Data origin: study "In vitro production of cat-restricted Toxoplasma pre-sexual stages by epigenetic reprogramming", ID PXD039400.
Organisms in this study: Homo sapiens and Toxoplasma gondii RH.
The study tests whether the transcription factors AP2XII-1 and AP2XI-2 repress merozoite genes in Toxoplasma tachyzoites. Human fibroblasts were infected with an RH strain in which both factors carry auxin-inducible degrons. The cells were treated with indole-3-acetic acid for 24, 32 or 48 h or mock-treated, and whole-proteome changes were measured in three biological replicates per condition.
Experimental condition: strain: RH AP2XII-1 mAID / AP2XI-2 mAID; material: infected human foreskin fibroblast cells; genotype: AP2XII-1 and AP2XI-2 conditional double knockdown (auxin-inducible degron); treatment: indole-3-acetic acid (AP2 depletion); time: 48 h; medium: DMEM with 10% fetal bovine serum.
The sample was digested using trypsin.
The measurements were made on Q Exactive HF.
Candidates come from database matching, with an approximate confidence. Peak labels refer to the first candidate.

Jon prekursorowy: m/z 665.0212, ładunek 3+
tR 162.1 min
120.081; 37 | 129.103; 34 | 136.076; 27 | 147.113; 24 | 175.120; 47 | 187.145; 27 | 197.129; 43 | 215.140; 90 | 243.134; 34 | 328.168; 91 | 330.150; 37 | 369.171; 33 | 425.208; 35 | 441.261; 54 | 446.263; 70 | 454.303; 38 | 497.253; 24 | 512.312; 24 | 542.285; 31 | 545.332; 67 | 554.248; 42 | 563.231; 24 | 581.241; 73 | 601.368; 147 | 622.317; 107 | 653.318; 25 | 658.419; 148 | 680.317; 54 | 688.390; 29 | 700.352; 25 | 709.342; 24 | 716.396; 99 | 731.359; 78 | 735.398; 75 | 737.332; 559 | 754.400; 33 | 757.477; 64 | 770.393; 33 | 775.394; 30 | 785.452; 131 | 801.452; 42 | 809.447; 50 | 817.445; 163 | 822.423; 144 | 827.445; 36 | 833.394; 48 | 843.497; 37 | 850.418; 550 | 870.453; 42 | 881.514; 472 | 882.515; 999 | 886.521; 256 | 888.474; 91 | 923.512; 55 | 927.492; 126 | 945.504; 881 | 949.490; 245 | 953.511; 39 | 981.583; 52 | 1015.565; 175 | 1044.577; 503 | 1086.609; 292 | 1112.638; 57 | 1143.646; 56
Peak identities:
y1 +R	175.120
y5	601.368
y6 +D	716.396
y7 +T	817.445
y8 +A	888.474
y9 +G	945.504
y10 +V	1044.577
y11 +V	1143.646
b7	581.241
b8 +V	680.317
b9 +G	737.332
b9 2+	369.171
b10 +L	850.418
b11 +V	949.490
y9-H2O	927.492
y18-NH3 2+	827.445
b7-H2O	563.231
b10-NH3	833.394
a9	709.342
a10	822.423
int. IE-CO	215.140
int. IE	243.134
Leading candidate: HNASGGGVGLVVGATDIEALR (0.99)
Modified residues: none; Precursor mass error: +1.5 ppm; Explained intensity: 50%; Bond coverage: 11 of 20; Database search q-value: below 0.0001; Taxon: Toxoplasma gondii; Measured neutral mass: 1992.042 Da; Stretches of unproven order: H1-G7, I17-L20